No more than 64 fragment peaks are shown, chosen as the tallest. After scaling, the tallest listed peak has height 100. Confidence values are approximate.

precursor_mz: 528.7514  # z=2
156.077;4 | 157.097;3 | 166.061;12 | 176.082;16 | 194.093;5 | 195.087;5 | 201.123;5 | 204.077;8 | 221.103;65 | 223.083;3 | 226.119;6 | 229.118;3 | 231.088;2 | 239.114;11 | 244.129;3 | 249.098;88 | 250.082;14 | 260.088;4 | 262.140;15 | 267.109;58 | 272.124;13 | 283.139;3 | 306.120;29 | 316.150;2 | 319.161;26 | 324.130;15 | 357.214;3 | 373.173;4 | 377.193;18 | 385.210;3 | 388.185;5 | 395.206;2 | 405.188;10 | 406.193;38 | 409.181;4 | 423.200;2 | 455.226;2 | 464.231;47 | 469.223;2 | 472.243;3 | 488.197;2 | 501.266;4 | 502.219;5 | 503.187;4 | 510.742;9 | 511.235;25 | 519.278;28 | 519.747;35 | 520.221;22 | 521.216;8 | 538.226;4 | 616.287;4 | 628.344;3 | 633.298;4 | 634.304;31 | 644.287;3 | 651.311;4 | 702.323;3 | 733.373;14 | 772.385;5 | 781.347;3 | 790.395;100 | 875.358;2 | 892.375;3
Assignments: y2 = 262.140; y3 = 319.161; y4 = 406.193; y5 = 519.278; y6 = 634.304; y7 = 733.373; y8 = 790.395; y9++ = 464.231; b2 = 267.109; b3 = 324.130; b4 = 423.200; b5 = 538.226; b6 = 651.311; y2-H2O = 244.129; y4-H2O = 388.185; y5-H2O = 501.266; y8-H2O = 772.385; y9-H2O++ = 455.226; b2-H2O = 249.098; b3-H2O = 306.120; b4-H2O = 405.188; b6-H2O = 633.298; b9-H2O = 892.375; a2 = 239.114; a4 = 395.206; p-H2O++ = 519.747; GV internal = 157.097; HG internal = 195.087; LS internal = 201.123; DL internal = 229.118; SGD internal = 260.088; GVD internal = 272.124; DLS internal = 316.150; DLSG internal = 373.173; GVDL internal = 385.210; HGVD internal = 409.181
Likeliest peptide: EHGVDLSGDK [99%]
Modifications: none; Formula: C43H69N13O18; Theoretical neutral mass: 1055.4884 Da; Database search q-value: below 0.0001; Protein match: Chaperone protein DnaK (dnaK, Q5LWJ6); Location: 241-250; Measured neutral mass: 1055.488 Da

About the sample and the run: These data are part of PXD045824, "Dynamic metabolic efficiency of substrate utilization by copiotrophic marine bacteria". Species listed for the study: Alteromonas macleodii and Ruegeria pomeroyi DSS-3. Recorded for this sample: strain: DSS-3; material: cells; medium: acetate. Proteolysis was carried out with trypsin. The data come from Orbitrap Fusion.